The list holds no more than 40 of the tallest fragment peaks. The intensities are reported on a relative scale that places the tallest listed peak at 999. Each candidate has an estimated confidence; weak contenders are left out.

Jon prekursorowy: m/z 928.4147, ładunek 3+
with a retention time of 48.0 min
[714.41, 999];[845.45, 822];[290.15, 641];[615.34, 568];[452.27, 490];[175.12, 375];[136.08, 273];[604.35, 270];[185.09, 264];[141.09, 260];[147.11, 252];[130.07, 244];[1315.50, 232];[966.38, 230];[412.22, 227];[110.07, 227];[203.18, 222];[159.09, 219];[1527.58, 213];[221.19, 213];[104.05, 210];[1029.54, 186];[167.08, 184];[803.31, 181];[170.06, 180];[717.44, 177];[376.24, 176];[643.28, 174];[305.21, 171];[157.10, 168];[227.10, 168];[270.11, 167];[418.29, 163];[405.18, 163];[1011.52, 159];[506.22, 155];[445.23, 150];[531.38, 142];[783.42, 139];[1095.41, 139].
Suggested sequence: [+304.2054]-FYVMPSINPDGYEYC[+57.0215]HTDDR
Assignment confidence: very high, 99%
Mods: an iTRAQ 8-plex tag on the N-terminus and carbamidomethylation on C15 | Calculated monoisotopic mass: 2782.2310 Da | Precursor error: -3.1 ppm | Intensity explained: 70% | Bond coverage: 15 of 19 | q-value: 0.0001 | Organism: Penaeus vannamei | Measured neutral mass: 2782.222 Da | Cleavage: one end was not made by the enzyme
Ions assigned: 175.12 (y1); 290.15 (y2); 405.18 (y3); 506.22 (y4); 643.28 (y5); 803.31 (y6); 966.38 (y7); 1095.41 (y8); 1315.50 (y10); 1527.58 (y12); 452.27 (b1); 615.34 (b2); 714.41 (b3); 845.45 (b4); 1029.54 (b6); 1011.52 (b6-H2O); 157.10 (int PS-CO); 167.08 (int PS-H2O); 185.09 (int PS); 270.11 (int PDG); 412.22 (int PSIN); 104.05 (imm. M); 110.07 (imm. H); 136.08 (imm. Y)

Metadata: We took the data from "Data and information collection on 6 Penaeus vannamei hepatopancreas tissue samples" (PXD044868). This one is from Penaeus vannamei. Experimental condition: material: hepatopancreas; treatment: white spot syndrome virus infection; time: 12 h post infection. Peptides were generated by digestion with trypsin. Which instrument? Q Exactive HF.